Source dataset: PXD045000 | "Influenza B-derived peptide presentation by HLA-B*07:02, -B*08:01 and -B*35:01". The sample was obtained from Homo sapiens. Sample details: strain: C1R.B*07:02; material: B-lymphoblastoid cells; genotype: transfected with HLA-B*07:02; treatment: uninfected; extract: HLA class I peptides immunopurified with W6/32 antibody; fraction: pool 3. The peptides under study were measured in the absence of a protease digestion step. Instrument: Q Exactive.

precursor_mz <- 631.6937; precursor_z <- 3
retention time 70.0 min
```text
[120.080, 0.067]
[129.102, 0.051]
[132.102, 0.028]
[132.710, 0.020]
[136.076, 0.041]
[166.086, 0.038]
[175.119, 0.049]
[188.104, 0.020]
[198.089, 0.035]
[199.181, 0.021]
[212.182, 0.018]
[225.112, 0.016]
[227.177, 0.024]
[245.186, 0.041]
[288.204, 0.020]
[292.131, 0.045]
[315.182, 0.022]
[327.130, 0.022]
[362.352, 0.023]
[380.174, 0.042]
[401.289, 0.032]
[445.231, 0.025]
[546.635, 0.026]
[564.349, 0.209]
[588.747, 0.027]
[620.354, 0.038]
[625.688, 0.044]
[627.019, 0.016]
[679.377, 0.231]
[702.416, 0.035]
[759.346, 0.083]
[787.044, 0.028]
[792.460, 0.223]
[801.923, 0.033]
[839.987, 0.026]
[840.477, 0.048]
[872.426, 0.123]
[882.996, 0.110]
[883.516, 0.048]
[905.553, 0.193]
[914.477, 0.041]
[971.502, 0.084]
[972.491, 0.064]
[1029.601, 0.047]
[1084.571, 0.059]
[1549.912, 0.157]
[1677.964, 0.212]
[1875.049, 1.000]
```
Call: QSQFERLVILDYIIR - firm
Modified residues: none | Theoretical neutral mass: 1892.0520 Da | Precursor mass error: +3.8 ppm | Explained intensity: 54% | Protein: Phosphatidylinositol 4-kinase type 2-beta (PI4K2B, Q8TCG2) | Taxon: Homo sapiens | Precursor neutral mass: 1892.059 Da
What each peak is: 120.080 = imm F, 136.076 = imm Y, 175.119 = y1+, 188.104 = a2+, 198.089 = b2-H2O+, 199.181 = internal IL-CO, 227.177 = internal IL, 288.204 = y2+, 327.130 = b3-NH3+, 380.174 = b6-NH3++, 401.289 = y3+, 445.231 = b7++, 564.349 = y4+, 625.688 = precursor-H2O+++, 679.377 = y5+, 759.346 = b6-NH3+, 792.460 = y6+, 872.426 = b7-NH3+, 882.996 = y14++, 905.553 = y7+, 971.502 = b8-NH3+, 1084.571 = b9-NH3+, 1549.912 = y12+, 1677.964 = y13+